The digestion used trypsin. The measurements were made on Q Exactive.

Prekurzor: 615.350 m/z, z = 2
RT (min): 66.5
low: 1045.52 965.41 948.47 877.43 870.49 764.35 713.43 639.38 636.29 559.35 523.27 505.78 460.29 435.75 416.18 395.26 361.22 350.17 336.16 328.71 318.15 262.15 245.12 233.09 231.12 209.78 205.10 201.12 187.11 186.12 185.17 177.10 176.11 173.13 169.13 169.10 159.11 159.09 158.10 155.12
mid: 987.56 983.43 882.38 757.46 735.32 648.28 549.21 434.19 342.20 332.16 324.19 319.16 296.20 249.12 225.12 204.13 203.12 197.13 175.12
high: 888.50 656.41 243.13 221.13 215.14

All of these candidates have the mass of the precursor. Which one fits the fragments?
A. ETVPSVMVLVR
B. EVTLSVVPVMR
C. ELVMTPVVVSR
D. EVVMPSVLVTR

C, peptide ELVMTPVVVSR. How many b and y ions match? 1 for A, 1 for B, 12 for C and 1 for D.

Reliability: firm, 99%
Identified fragments: 175.12 y1, 262.15 y2, 361.22 y3, 460.29 y4, 559.35 y5, 656.41 y6, 328.71 y6^2, 757.46 y7, 888.50 y8, 987.56 y9, 243.13 b2, 342.20 b3, 245.12 y2-NH3, 639.38 y6-NH3, 870.49 y8-H2O, 435.75 y8-H2O^2, 225.12 b2-H2O, 324.19 b3-H2O, 215.14 a2, 159.11 int. VS-CO, 169.10 int. VS-H2O, 169.13 int. PV-CO, 187.11 int. VS, 197.13 int. PV, 203.12 int. VM-CO, 205.10 int. MT-CO, 231.12 int. VM, 233.09 int. MT, 296.20 int. PVV, 332.16 int. VMT, 395.26 int. PVVV